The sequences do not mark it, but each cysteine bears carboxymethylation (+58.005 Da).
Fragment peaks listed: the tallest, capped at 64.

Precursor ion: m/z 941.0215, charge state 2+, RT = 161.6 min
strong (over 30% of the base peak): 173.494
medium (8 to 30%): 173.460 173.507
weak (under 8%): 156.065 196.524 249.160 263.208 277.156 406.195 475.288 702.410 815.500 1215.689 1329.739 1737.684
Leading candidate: YLEFISEAIIQVLQSK, 90%
Chemical formula: C88H141N19O26 | Precursor mass error: -0.6 ppm | Matched intensity: 17% | Bond coverage: 6 of 15 | Residues whose order the peaks leave open: Y1-L2, F4-I5, S6-I9, Q11-V12, L13-K16
Fragment assignments:
| m/z | ion |
|---|---|
| 1215.689 | y11 |
| 815.500 | y7 |
| 277.156 | b2 |
| 249.160 | a2 |
| 702.410 | y6 |
| 475.288 | y4 |
| 406.195 | b3 |

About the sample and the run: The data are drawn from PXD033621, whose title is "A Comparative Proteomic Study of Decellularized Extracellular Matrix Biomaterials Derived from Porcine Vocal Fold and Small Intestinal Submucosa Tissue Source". The biological material was derived from Sus scrofa. Sample details: material: vocal fold; treatment: native (not decellularized). Proteins were proteolysed with trypsin. The mass spectrometer used for acquisition was Orbitrap Fusion.